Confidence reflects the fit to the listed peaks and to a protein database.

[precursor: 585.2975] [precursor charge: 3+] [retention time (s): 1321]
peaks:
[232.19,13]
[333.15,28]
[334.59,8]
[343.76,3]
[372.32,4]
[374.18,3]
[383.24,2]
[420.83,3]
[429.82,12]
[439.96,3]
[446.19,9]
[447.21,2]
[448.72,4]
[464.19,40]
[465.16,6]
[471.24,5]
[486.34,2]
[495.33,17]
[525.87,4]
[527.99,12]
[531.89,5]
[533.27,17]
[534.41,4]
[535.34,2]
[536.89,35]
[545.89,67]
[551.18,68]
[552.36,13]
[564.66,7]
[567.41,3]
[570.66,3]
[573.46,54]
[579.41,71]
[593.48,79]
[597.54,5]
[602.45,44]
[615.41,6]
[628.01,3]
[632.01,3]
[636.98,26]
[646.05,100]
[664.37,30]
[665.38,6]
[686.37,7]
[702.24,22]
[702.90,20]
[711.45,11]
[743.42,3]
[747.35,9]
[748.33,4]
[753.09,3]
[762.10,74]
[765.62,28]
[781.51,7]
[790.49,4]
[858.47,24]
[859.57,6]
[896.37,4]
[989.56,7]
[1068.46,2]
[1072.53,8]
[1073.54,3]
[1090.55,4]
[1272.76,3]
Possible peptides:
- (+229.16)-AGLGSAGDMTLSMTGR	confident, 99%
Formula: C68[13C]4H125N20[15N]O25S2
Theoretical neutral mass: 1752.8701 Da
Matched intensity: 83%
From protein: Coiled-coil domain-containing protein 9 (CCDC9, Q9Y3X0)
Protein's organism: Homo sapiens
Precursor neutral mass: 1752.871 Da
Order not fixed by the main ion series: A1-L3, G4-S5
Identified fragments:
ion	m/z
y2	232.19
y3	333.15
y4	464.19
y5	551.18
y6	664.37
y8	896.37
y8(2+)	448.72
y10	1068.46
b3	471.24
b5	615.41
b6	686.37
b7	743.42
b8	858.47
b8(2+)	429.82
b9	989.56
b9(2+)	495.33
b10	1090.55
b10(2+)	545.89
b11(2+)	602.45
b12(2+)	646.05
b13(2+)	711.45
b14(2+)	762.10
b15(2+)	790.49
y4-H2O	446.19
y5-H2O	533.27
y7-H2O	747.35
y10-H2O(2+)	525.87
b8-H2O(2+)	420.83
b9-H2O(2+)	486.34
b10-H2O	1072.53
b10-H2O(2+)	536.89
b11-H2O(2+)	593.48
b12-H2O(2+)	636.98
b13-H2O(2+)	702.24
b15-H2O(2+)	781.51
p-H2O(3+)	579.41
y4 13C	465.16
y5-H2O 13C	534.41
y5 13C	552.36
y6 13C	665.38
b8 13C	859.57
b10-H2O 13C	1073.54

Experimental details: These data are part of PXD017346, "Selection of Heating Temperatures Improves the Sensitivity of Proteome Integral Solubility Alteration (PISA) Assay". Organism of origin: Homo sapiens. Sample details: material: cell line lysate. Proteolytic enzyme: trypsin. The instrument in this experiment was Orbitrap Fusion; ions were fragmented by CID. Fragment masses are of low resolution, good to about 0.5 m/z.